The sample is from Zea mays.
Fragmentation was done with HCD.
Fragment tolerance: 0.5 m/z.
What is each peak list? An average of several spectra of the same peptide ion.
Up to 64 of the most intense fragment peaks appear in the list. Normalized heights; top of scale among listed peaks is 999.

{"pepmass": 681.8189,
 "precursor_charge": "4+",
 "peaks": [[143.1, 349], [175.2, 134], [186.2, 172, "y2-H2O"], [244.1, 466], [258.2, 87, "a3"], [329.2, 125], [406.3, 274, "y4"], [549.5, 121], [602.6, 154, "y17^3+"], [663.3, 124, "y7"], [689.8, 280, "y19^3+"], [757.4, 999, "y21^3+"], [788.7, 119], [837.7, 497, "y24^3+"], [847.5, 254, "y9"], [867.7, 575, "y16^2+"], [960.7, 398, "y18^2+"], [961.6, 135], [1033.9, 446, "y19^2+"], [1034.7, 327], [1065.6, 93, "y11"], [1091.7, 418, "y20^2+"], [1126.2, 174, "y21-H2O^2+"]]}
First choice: VDAGLSDFDAHFDRLFASPDAASDGK (probable, 90%)
Chemical formula: C119H174N32O42 | Bond coverage: 11 of 25